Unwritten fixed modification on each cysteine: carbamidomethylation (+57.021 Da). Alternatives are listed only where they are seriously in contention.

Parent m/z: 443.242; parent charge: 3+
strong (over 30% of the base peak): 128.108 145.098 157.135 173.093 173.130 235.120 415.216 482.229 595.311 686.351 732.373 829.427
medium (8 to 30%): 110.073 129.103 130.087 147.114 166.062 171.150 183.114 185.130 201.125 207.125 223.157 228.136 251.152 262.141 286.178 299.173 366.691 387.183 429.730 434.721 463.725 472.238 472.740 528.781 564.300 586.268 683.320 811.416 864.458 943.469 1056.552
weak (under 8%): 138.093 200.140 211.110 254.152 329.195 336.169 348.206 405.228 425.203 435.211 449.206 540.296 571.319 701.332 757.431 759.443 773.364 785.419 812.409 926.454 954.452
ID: VTALNPHIGYDK (prob. 99%)
Molecular formula: C60H94N16O18 | Calculated monoisotopic mass: 1326.6932 Da | Matched intensity: 77% | Protein match: Fumarate hydratase, mitochondrial (FH, P07954) | Protein positions: 456-467 | Neutral mass: 1326.704 Da | Residues the ladder does not order: V1-T2
Identified fragments: 110.07 (Imm-H), 129.10 (y1-H2O), 130.09 (y1-NH3), 145.10 (int TA-CO), 147.11 (y1), 157.14 (int AL-CO), 173.09 (int TA), 173.13 (a2), 183.11 (b2-H2O), 185.13 (int AL), 200.14 (int LN-CO), 201.13 (b2), 207.13 (int PH-CO), 223.16 (int HI-CO), 228.14 (int LN), 235.12 (int PH), 251.15 (int HI), 254.15 (b3-H2O), 262.14 (y2), 286.18 (int TAL), 299.17 (int ALN), 348.21 (int PHI), 366.69 (y6²⁺), 405.23 (int PHIG), 415.22 (y7²⁺), 425.20 (y3), 449.21 (int IGYD), 463.73 (y8-NH3²⁺), 472.24 (y8²⁺), 482.23 (y4), 528.78 (y9²⁺), 564.30 (y10²⁺), 595.31 (y5), 683.32 (int PHIGYD), 732.37 (y6), 811.42 (y7-H2O), 829.43 (y7), 943.47 (y8), 1056.55 (y9)

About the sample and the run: Species sampled: Homo sapiens. Acquired with HCD fragmentation.